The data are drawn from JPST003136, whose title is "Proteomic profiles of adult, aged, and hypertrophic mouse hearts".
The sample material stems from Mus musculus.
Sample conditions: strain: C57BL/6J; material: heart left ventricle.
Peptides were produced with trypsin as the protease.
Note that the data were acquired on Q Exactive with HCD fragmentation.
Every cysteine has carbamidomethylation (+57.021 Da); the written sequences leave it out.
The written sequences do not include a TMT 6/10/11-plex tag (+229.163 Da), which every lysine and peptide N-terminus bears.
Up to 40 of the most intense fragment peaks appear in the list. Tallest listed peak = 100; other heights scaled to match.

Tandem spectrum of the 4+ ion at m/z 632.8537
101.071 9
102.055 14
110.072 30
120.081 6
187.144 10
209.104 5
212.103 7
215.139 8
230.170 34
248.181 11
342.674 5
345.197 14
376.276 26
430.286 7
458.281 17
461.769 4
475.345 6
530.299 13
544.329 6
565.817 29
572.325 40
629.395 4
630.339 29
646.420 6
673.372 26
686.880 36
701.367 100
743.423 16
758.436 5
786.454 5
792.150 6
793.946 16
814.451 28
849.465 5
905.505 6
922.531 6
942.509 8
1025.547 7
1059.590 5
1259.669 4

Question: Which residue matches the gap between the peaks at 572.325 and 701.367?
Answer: The gap amounts to 129.042; the matching residue is glutamate (E) at residue mass 129.043.

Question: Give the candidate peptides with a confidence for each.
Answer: DLNELQTLIEAHFENRK
Est. probability: 99%

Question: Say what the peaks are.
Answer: imm(Q) (101.071), imm(E) (102.055), imm(H) (110.072), imm(F) (120.081), internal TL-CO (187.144), internal AH (209.104), internal TL (215.139), cleaved tag (230.170), b(1) (345.197), y(1) (376.276), a(2) (430.286), b(2) (458.281), y(5)++ (461.769), y(6)++ (530.299), a(3) (544.329), y(7)++ (565.817), b(3) (572.325), y(3)-NH3 (629.395), y(8)++ (630.339), y(3) (646.420), a(4) (673.372), y(9)++ (686.880), b(4) (701.367), y(10)++ (743.423), y(4)-NH3 (758.436), a(5) (786.454), y(11)++ (793.946), b(5) (814.451), y(12)-NH3++ (849.465), y(5)-NH3 (905.505), y(5) (922.531), b(6) (942.509), b(7)-H2O (1025.547), y(6) (1059.590), y(8) (1259.669)